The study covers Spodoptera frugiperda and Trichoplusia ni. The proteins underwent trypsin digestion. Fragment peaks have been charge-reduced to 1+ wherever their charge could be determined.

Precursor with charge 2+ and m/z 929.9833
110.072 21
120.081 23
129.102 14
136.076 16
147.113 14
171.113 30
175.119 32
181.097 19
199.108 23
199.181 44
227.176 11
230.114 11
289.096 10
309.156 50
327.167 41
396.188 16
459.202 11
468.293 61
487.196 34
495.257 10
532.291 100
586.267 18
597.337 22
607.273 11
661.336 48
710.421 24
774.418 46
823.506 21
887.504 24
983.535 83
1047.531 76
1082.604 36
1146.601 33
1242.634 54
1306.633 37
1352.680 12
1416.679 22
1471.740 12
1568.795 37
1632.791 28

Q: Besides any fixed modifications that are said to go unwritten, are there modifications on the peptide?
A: Yes. To be listed: carbamidomethylation on C6, carbamidomethylation on C8 and oxidation on M13.

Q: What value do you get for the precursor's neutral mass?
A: (m/z − 1.00728) × 2 = 1857.952 Da.

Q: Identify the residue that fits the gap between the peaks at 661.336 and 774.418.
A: gap=113.082; residue=leucine or isoleucine (L/I); residue mass=113.084

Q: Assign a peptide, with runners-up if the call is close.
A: LIPTQC[Carbamidomethyl]VC[Carbamidomethyl]LLEPM[Oxidation]IR
Conf.: 99%

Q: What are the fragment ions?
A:
m/z 171.113: internal PT-CO
m/z 175.119: y_1
m/z 181.097: internal PT-H2O
m/z 199.108: internal PT
m/z 199.181: a_2
m/z 227.176: b_2
m/z 230.114: internal TQ
m/z 289.096: internal QC[Carbamidomethyl]
m/z 309.156: internal PTQ-H2O
m/z 327.167: internal PTQ
m/z 468.293: y_4-CH4SO
m/z 487.196: internal PTQC[Carbamidomethyl]
m/z 532.291: y_4
m/z 586.267: internal PTQC[Carbamidomethyl]V
m/z 597.337: y_5-CH4SO
m/z 661.336: y_5
m/z 710.421: y_6-CH4SO
m/z 774.418: y_6
m/z 823.506: y_7-CH4SO
m/z 887.504: y_7
m/z 983.535: y_8-CH4SO
m/z 1047.531: y_8
m/z 1082.604: y_9-CH4SO
m/z 1146.601: y_9
m/z 1242.634: y_10-CH4SO
m/z 1306.633: y_10
m/z 1416.679: y_11-H2O
m/z 1471.740: y_12-CH4SO
m/z 1568.795: y_13-CH4SO
m/z 1632.791: y_13

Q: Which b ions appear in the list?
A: b2.